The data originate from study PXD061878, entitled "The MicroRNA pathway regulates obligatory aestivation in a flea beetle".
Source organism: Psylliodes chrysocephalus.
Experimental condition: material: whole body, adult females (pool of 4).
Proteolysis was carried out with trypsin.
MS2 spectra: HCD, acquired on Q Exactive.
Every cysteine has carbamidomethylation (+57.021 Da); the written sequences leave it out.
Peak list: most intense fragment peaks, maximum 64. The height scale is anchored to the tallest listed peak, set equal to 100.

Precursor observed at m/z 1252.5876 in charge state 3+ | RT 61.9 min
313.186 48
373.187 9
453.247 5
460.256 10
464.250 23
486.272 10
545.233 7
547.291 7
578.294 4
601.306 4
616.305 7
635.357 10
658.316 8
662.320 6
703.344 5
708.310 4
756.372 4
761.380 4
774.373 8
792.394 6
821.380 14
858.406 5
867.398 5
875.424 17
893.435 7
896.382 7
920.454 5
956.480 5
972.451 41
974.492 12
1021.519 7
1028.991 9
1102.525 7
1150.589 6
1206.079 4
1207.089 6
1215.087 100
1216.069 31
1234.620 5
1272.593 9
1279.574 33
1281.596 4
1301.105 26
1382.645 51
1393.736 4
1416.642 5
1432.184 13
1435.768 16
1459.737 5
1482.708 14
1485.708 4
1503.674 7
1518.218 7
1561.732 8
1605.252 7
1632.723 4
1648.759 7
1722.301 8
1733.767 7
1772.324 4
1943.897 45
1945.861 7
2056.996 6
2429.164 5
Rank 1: NVVFSSSATVYGDPQFLPITESHPTGQGCTNPYGK
Confidence: very strong
Not ruled out: none
Theoretical neutral mass: 3754.7573 Da
Error: -4.4 ppm
Share of listed intensity explained: 78%
Bonds covered: 22 of 34
Protein: UDP-glucose 4-epimerase (PSYICH_LOCUS11013, A0A9P0D273)
Residues: 162-196
Residues the ladder does not order: N1-V3, P14-Q15, P18-I19, P24-Q27, G28-T30, P32-K35
Marked peaks:
| m/z | ion |
|---|---|
| 313.186 | b3 |
| 373.187 | int. PQF |
| 460.256 | b4 |
| 464.250 | y4 |
| 486.272 | int. PQFL |
| 547.291 | b5 |
| 578.294 | y5 |
| 616.305 | b6-H2O |
| 662.320 | y6-NH3 |
| 703.344 | b7-H2O |
| 774.373 | b8-H2O |
| 792.394 | b8 |
| 867.398 | y16 2+ |
| 875.424 | b9-H2O |
| 893.435 | b9 |
| 896.382 | y8 |
| 972.451 | y18 2+ |
| 974.492 | b10-H2O |
| 1028.991 | y19 2+ |
| 1102.525 | y20 2+ |
| 1206.079 | y22-H2O 2+ |
| 1215.087 | y22 2+ |
| 1272.593 | y23 2+ |
| 1279.574 | y12 |
| 1301.105 | y24 2+ |
| 1382.645 | y25 2+ |
| 1416.642 | y13 |
| 1432.184 | y26 2+ |
| 1482.708 | y27 2+ |
| 1503.674 | y14 |
| 1518.218 | y28 2+ |
| 1561.732 | y29 2+ |
| 1605.252 | y30 2+ |
| 1632.723 | y15 |
| 1648.759 | y31 2+ |
| 1722.301 | y32 2+ |
| 1733.767 | y16 |
| 1943.897 | y18 |
| 2056.996 | y19 |
| 2429.164 | y22 |